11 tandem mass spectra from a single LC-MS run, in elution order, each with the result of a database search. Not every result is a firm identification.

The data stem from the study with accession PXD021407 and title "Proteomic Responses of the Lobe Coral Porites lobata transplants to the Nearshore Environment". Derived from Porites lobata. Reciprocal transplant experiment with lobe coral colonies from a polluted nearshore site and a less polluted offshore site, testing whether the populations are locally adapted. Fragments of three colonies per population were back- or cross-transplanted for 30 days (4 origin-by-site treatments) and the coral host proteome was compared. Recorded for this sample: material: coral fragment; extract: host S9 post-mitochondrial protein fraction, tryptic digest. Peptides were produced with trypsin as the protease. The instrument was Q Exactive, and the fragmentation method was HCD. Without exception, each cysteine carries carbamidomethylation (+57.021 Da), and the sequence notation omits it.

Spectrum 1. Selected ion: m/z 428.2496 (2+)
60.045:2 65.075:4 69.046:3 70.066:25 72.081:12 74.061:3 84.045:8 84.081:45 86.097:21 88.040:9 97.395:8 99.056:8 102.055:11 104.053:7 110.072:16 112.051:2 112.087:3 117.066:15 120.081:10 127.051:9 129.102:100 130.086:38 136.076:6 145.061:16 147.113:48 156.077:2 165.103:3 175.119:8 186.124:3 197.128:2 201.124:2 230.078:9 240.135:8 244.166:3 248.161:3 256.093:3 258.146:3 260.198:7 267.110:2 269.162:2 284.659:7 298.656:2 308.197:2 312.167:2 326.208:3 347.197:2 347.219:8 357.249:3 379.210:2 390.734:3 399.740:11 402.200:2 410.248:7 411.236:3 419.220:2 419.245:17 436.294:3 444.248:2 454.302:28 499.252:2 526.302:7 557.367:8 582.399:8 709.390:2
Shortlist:
1. GSEKPPLK: 0.98
Fragment annotation:
ion	m/z
Imm-S	60.05
Imm-P	70.07
Imm-E-H2O	84.05
Imm-K-NH3	84.08
Imm-L/I	86.10
Imm-E	102.06
a(2)	117.07
b(2)-H2O	127.05
y(1)-H2O	129.10
y(1)-NH3	130.09
b(2)	145.06
y(1)	147.11
internal EK-H2O	240.14
b(3)-H2O	256.09
internal EK	258.15
y(2)	260.20
b(6)++	298.66
internal PPL	308.20
y(6)-H2O++	347.22
y(3)	357.25
y(7)-H2O++	390.73
y(7)++	399.74
b(4)	402.20
precursor-H2O++	419.25
y(4)-H2O	436.29
y(4)	454.30
b(5)	499.25
y(5)	582.40
b(7)	709.39

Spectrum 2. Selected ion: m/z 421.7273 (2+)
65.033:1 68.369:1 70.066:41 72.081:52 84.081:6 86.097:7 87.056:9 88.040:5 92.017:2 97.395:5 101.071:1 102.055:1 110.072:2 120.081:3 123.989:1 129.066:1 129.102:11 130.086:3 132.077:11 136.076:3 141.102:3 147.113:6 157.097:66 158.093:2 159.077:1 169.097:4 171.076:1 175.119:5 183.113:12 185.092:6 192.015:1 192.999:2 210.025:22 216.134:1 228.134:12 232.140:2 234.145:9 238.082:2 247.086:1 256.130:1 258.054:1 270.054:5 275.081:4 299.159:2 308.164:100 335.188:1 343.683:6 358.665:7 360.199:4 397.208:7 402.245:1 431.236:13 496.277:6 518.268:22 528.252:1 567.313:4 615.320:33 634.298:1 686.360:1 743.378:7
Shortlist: none found

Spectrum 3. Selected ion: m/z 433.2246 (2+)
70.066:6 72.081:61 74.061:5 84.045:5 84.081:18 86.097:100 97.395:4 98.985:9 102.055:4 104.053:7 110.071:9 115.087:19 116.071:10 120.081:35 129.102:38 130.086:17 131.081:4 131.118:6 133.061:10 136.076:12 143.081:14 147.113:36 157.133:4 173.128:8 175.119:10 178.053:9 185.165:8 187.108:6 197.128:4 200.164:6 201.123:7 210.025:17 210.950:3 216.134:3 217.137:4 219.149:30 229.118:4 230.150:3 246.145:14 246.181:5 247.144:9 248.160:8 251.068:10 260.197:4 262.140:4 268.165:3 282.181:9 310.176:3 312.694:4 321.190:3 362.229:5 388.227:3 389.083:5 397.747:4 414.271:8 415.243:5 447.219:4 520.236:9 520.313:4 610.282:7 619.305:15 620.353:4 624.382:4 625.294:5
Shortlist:
1. VFVGNSDK: 0.50
2. something unlisted: 0.50
Fragment annotation:
ion	m/z
Imm-V	72.08
Imm-K-NH3	84.08
Imm-F	120.08
y(1)-H2O	129.10
y(1)-NH3	130.09
y(1)	147.11
a(2)	219.15
b(2)	247.14
y(2)	262.14
y(5)	520.24
y(6)	619.31

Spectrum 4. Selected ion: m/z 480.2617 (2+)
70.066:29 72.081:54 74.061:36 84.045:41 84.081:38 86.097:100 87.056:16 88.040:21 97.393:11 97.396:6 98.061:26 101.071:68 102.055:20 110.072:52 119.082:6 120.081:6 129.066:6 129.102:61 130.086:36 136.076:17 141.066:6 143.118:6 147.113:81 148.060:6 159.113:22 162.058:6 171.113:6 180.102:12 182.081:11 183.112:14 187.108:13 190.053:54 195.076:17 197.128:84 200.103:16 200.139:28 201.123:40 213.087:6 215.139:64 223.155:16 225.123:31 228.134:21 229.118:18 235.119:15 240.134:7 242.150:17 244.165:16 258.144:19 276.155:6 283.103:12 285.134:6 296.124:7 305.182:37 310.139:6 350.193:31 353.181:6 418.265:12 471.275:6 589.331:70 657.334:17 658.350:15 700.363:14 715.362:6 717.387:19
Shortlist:
1. ELQGNLGTK: 0.90
Fragment annotation:
ion	m/z
Imm-T	74.06
Imm-E-H2O	84.05
Imm-K-NH3	84.08
Imm-L/I	86.10
Imm-N	87.06
Imm-Q	101.07
a(1)	102.06
y(1)-H2O	129.10
y(1)-NH3	130.09
y(1)	147.11
y(4)-NH3++	201.12
a(2)	215.14
b(2)-H2O	225.12
y(5)-NH3++	258.14
y(3)	305.18
y(7)-H2O++	350.19
b(3)-H2O	353.18
y(4)	418.27
y(6)	589.33
y(7)-NH3	700.36
y(7)	717.39

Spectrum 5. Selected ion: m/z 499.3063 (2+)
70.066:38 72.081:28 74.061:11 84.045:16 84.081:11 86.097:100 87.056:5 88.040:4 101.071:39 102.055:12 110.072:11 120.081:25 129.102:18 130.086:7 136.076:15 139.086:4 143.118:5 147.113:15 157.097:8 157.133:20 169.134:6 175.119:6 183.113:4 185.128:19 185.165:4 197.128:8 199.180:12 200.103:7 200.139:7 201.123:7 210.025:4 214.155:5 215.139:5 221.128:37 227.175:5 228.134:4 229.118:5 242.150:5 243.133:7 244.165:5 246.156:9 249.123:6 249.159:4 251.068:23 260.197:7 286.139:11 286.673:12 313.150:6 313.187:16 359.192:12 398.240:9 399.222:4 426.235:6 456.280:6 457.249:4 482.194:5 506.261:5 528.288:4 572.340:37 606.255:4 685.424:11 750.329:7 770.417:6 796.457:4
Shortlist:
1. LAQLPSQLK: 0.70
2. something unlisted: 0.30
Fragment annotation:
ion	m/z
Imm-P	70.07
Imm-Q-NH3	84.05
Imm-K-NH3	84.08
Imm-L/I	86.10
Imm-Q	101.07
y(1)-H2O	129.10
y(1)-NH3	130.09
y(1)	147.11
a(2)	157.13
b(2)	185.13
y(2)	260.20
y(5)++	286.67
internal PSQ	313.15
b(3)	313.19
y(7)-H2O++	398.24
internal QLPS	426.24
y(5)	572.34
y(6)	685.42
y(7)-NH3	796.46

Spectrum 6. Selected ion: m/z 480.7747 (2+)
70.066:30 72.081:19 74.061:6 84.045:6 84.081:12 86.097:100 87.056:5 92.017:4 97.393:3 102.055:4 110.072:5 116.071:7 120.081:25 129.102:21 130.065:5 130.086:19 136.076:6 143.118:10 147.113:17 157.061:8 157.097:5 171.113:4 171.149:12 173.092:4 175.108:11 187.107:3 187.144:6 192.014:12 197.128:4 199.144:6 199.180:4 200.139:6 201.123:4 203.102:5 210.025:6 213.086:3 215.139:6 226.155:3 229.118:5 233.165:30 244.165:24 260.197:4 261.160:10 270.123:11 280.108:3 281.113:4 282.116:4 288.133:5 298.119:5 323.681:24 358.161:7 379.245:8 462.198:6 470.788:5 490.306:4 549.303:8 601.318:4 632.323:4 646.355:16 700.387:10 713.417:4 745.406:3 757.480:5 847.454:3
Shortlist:
1. IFVEEVPK: 0.85
2. something unlisted: 0.15
Fragment annotation:
ion	m/z
Imm-P	70.07
Imm-V	72.08
Imm-E-H2O	84.05
Imm-K-NH3	84.08
Imm-L/I	86.10
Imm-E	102.06
Imm-F	120.08
y(1)-H2O	129.10
y(1)-NH3	130.09
y(1)	147.11
internal VP	197.13
internal VE-CO	201.12
y(2)-H2O	226.16
internal VE	229.12
a(2)	233.17
y(2)	244.17
b(2)	261.16
internal VEE	358.16
y(5)	601.32
y(6)	700.39
y(7)	847.45

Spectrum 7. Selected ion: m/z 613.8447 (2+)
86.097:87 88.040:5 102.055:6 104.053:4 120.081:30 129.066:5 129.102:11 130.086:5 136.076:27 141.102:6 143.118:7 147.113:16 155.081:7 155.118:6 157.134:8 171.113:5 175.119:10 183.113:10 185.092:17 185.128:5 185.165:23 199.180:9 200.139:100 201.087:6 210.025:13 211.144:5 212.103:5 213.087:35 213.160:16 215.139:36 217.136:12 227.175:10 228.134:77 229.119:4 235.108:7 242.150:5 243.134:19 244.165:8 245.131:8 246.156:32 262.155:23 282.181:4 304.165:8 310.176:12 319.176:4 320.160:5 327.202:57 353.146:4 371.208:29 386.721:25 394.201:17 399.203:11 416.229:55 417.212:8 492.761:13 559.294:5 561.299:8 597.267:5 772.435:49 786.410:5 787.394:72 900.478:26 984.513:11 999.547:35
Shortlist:
1. NIVLPESIDAR: 0.65
2. something unlisted: 0.35
Fragment annotation:
ion	m/z
Imm-L/I	86.10
Imm-D	88.04
Imm-E	102.06
y(1)	175.12
internal IV-CO	185.17
a(2)	200.14
internal LP	211.14
internal IV	213.16
b(2)	228.13
internal ID	229.12
y(2)	246.16
b(3)-NH3	310.18
b(3)	327.20
y(7)++	394.20
y(5)	561.30
y(7)	787.39
y(8)	900.48
y(9)	999.55

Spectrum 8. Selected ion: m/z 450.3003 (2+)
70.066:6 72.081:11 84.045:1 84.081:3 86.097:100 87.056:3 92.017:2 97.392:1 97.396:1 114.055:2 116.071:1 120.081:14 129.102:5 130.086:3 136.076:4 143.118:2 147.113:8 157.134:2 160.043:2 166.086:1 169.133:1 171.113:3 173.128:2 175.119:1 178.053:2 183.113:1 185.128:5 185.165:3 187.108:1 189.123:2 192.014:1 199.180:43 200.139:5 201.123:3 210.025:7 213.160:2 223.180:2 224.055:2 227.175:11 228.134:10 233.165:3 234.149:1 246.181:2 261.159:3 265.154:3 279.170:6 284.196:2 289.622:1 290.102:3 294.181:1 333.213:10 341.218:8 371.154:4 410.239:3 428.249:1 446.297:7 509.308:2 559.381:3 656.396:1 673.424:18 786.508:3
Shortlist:
1. LLNIISVK: 0.99
Fragment annotation:
ion	m/z
Imm-V	72.08
Imm-K-NH3	84.08
Imm-L/I	86.10
Imm-N	87.06
y(1)-H2O	129.10
y(1)-NH3	130.09
y(1)	147.11
internal IS-CO	173.13
internal IS-H2O	183.11
internal SV	187.11
a(2)	199.18
internal LN-CO	200.14
internal IS	201.12
b(2)	227.18
internal LN	228.13
y(2)	246.18
y(3)	333.21
b(3)	341.22
internal NIIS	428.25
y(4)	446.30
y(5)	559.38
y(6)-NH3	656.40
y(6)	673.42
y(7)	786.51

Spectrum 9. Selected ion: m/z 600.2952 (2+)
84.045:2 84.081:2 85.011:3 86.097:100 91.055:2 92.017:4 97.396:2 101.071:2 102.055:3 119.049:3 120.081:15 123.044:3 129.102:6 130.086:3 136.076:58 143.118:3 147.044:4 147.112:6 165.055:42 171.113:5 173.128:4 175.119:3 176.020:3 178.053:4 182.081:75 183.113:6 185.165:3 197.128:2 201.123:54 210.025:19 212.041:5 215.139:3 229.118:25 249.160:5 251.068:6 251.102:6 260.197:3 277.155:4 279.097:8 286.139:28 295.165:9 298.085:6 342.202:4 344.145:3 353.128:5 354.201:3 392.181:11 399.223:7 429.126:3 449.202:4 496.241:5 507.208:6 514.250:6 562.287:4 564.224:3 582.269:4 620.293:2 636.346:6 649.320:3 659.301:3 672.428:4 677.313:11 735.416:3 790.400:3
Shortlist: not identified

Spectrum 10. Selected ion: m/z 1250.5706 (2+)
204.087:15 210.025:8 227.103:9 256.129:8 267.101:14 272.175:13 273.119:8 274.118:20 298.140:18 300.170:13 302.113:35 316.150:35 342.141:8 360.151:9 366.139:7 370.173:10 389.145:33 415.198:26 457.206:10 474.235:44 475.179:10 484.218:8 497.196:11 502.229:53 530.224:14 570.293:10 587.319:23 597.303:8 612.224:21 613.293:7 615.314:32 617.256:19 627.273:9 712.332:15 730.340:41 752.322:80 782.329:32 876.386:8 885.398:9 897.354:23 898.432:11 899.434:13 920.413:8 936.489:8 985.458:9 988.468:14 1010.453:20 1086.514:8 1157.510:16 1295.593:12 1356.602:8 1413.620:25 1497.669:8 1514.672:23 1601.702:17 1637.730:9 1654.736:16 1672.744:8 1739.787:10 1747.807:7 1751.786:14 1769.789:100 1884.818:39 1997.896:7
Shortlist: unassigned

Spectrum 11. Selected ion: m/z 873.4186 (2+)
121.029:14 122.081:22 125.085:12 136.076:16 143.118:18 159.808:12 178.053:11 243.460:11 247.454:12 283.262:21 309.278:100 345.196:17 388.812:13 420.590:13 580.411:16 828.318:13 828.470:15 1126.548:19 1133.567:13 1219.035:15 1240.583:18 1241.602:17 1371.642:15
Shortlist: none found